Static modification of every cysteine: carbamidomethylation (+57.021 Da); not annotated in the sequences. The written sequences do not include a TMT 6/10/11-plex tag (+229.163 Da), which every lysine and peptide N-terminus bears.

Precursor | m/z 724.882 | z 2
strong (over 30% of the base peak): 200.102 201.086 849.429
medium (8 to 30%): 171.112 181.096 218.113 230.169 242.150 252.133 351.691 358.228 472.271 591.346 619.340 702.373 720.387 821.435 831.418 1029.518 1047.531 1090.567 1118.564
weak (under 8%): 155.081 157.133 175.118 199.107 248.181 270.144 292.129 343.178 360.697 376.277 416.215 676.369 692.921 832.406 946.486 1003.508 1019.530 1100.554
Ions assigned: y2 218.113; b1 358.228; b2 472.271; b3 619.340; b4 720.387; b5 849.429; b6 946.486; b7 1047.531; b8 1118.564; y2-H2O 200.102; y2-NH3 201.086; b4-H2O 702.373; b5-H2O 831.418; b5-NH3 832.406; b7-H2O 1029.518; b8-H2O 1100.554; a3 591.346; a5 821.435; a7 1019.530; a8 1090.567; int PT-CO 171.112; int PT-H2O 181.096; int PT 199.107; int IQ 242.150; int PTA-H2O 252.133; int PTA 270.144; whole tag 230.169
Assignment: QNFTEPTAIQA
Reliability: 0.99
Next best: none
PTMs: only the fixed ones
Molecular formula: C61[13C]4H102N15[15N]O21
Explained intensity: 86%
Cleavages seen: 9 of 10
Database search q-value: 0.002
Neutral mass: 1447.749 Da
Cleavage: one end was not made by the enzyme
Residues the ladder does not order: Q10-A11

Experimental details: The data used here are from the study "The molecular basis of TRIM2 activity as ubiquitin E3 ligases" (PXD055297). The study covers Homo sapiens and Mus musculus. Sample conditions: method: TMT isobaric labelling, high pH reversed-phase fractionation, nanoLC-MS/MS DDA; fraction: fraction 7. The enzyme used for digestion was trypsin. Fragmented using HCD.